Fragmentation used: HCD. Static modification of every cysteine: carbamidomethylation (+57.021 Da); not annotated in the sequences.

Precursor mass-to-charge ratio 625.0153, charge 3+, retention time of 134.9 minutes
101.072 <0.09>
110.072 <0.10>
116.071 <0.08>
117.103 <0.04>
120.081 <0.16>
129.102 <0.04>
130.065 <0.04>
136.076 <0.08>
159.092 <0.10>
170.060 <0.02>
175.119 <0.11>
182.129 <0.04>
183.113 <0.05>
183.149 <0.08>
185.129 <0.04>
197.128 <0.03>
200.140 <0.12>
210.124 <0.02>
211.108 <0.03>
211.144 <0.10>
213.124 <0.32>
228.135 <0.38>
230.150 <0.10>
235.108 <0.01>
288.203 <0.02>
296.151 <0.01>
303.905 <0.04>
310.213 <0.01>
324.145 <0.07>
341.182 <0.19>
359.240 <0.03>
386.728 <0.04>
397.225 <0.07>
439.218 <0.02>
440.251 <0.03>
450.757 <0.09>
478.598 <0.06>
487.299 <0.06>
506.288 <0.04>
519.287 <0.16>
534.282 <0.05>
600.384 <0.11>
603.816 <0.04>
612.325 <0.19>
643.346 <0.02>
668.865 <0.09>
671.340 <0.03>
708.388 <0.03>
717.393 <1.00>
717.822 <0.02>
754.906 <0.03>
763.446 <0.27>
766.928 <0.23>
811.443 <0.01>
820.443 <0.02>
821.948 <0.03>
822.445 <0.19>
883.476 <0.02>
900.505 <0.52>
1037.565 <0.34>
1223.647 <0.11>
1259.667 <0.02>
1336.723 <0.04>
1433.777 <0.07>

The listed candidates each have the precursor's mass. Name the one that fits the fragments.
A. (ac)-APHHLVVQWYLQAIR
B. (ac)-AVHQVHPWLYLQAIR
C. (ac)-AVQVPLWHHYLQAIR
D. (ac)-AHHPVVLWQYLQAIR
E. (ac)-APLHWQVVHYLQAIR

C, peptide (ac)-AVQVPLWHHYLQAIR. Matched ions (b and y): 7 for A, 7 for B, 20 for C, 6 for D and 9 for E.

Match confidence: high, 99%
Annotated peaks: {"101.07": "Q immonium", "110.07": "H immonium", "136.08": "Y immonium", "159.09": "W immonium", "175.12": "y1", "183.15": "int(PL-CO)", "185.13": "a2", "197.13": "int(VP)", "200.14": "int(VQ-CO)", "211.14": "int(PL)", "213.12": "b2", "228.14": "int(VQ)", "288.20": "y2", "296.15": "int(WH-CO)", "310.21": "int(VPL)", "324.15": "int(WH)", "341.18": "b3", "359.24": "y3", "397.23": "int(PLW)", "440.25": "b4", "450.76": "y7++", "487.30": "y4", "519.29": "y8++", "534.28": "int(PLWH)", "600.38": "y5", "603.82": "y9-NH3++", "612.33": "y9++", "668.87": "y10++", "671.34": "int(PLWHH)", "717.39": "y11++", "763.45": "y6", "766.93": "y12++", "822.45": "y13-NH3++", "883.48": "y7-NH3", "900.51": "y7", "1037.57": "y8", "1223.65": "y9", "1336.72": "y10", "1433.78": "y11"}